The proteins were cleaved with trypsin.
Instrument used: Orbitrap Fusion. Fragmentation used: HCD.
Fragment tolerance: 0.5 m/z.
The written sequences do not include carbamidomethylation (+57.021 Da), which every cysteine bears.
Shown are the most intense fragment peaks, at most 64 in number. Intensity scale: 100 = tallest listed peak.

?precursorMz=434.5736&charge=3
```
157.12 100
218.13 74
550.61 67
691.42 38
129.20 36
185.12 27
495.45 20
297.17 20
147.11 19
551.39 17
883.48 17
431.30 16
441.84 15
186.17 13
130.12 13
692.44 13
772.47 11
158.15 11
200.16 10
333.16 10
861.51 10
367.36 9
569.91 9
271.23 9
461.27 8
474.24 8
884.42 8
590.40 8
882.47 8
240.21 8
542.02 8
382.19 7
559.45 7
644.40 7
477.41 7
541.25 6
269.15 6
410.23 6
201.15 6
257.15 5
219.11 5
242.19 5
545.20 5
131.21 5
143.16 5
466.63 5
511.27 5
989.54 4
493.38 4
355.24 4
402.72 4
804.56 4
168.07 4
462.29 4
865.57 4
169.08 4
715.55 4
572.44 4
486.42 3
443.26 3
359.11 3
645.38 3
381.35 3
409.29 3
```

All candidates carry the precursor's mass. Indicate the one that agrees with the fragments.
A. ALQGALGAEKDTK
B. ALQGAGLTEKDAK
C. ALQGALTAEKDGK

B, ALQGAGLTEKDAK. The b and y ion matches total 9 for A, 15 for B and 8 for C.

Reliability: 99%
Annotation:
157.12  a2
218.13  y2
691.42  y6
129.20  y1-H2O
185.12  b2
495.45  y10^2
297.17  b7-H2O^2
147.11  y1
431.30  y8^2
692.44  y6 iso1
200.16  y2-H2O
333.16  y3
861.51  y8
461.27  y4
590.40  y5
559.45  y11^2
989.54  y10
402.72  y7^2
804.56  y7
443.26  y4-H2O